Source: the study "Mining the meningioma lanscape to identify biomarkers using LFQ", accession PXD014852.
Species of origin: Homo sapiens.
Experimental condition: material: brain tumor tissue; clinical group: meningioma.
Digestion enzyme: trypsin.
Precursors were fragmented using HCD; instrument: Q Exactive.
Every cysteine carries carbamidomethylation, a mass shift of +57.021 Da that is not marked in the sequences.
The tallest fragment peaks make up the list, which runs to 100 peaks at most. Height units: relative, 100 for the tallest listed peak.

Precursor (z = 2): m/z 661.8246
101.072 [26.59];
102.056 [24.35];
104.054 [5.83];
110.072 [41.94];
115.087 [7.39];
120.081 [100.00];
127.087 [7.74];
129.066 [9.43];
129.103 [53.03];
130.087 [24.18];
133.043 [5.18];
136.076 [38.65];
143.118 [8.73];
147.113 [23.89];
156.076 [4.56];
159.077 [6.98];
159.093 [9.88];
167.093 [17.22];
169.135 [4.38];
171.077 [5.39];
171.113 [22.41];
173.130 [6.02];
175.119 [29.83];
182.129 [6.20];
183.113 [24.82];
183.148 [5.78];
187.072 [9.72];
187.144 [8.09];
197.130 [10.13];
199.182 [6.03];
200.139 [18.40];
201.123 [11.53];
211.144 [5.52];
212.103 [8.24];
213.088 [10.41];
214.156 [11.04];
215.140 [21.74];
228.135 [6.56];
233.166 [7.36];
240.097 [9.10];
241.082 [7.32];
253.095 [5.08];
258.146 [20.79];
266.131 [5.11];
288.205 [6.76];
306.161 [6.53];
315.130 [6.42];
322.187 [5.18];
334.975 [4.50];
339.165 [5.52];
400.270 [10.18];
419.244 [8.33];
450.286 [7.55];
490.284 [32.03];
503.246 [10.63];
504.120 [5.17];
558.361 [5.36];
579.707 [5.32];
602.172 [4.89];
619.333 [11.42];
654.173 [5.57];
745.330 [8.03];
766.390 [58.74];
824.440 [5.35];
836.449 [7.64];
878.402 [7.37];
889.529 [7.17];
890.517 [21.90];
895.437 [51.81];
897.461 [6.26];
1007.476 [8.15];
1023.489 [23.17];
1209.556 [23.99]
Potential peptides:
#1 IGEQEFEALMR (99%)
Mods: none
Elemental formula: C57H91N15O19S
Calculated mass: 1321.6336 Da
Precursor error: +0.8 ppm
Backbone bonds with an ion: 10 of 10
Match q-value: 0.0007
From protein: Alpha-adducin (ADD1, P35611)
Location: 372-382
Order not fixed by the main ion series: none
Fragment assignments: y1 (175.119) | y2 (306.161) | y3 (419.244) | y4 (490.284) | y5 (619.333) | y6 (766.390) | y7 (895.437) | y8 (1023.489) | y10 (1209.556) | b2 (171.113) | y7-NH3 (878.402) | y8-H2O 2+ (503.246) | a2 (143.118) | int GEQ (315.130) | imm Q (101.072) | imm E (102.056) | imm M (104.054) | imm F (120.081)